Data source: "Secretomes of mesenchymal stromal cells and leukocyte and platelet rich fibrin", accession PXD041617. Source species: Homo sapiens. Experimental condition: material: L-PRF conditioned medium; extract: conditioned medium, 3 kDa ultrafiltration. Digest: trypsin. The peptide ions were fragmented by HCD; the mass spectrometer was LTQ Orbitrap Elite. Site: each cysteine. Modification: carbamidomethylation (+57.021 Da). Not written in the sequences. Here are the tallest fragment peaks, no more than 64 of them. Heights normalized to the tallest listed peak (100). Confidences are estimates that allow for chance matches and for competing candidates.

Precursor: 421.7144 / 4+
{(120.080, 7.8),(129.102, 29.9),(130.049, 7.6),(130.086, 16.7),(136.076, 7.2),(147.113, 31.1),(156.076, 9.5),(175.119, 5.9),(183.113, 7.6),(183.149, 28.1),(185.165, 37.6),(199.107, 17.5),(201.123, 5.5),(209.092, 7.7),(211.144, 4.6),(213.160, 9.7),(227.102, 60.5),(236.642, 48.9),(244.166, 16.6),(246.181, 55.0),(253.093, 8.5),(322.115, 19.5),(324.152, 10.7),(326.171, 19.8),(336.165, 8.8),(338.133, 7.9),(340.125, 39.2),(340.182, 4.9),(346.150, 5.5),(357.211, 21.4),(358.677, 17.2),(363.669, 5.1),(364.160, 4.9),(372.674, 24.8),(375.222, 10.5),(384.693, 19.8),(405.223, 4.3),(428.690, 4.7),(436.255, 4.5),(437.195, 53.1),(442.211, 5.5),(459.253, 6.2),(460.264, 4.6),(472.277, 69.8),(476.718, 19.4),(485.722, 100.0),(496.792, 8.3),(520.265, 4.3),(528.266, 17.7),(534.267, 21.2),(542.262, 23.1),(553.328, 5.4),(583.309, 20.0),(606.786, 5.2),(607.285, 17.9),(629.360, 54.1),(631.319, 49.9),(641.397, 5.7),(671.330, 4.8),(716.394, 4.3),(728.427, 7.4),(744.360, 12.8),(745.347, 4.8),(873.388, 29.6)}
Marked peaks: 485.722 (b9^2) | 472.277 (y4) | 227.102 (int(EP)) | 246.181 (y2) | 437.195 (b8^2) | 631.319 (int(PGIHEP)) | 236.642 (y4^2) | 340.125 (b3) | 147.113 (y1) | 129.102 (y1-H2O) | 873.388 (b8) | 183.149 (int(PL-CO)) | 372.674 (b7^2) | 542.262 (b10^2) | 357.211 (y3-H2O) | 534.267 (int(PGIHE)) | 583.309 (y5-H2O) | 326.171 (int(PEV)) | 322.115 (b3-H2O) | 476.718 (b9-H2O^2) | 607.285 (b6) | 199.107 (int(EP-CO)) | 130.086 (y1-NH3) | 324.152 (b9^3) | 375.222 (y3) | 253.093 (int(DH)) | 209.092 (int(EP-H2O)) | 346.150 (int(HEP-H2O)) | 606.786 (b11^2) | 363.669 (b7-H2O^2) | 364.160 (int(HEP)) | 211.144 (int(PL)) | 405.223 (int(HPGI))
Top hit: SDHPGIHEPLEPEVK, confident
Theoretical neutral mass: 1682.8264 Da; Matched intensity: 73%; Bond coverage: 10 of 14; Source protein: Carboxypeptidase N catalytic chain (CPN1, P15169); Position in protein: 66-80; Species: Homo sapiens; Neutral mass: 1682.828 Da; Order not shown by the fragments: S1-H3, P4-I6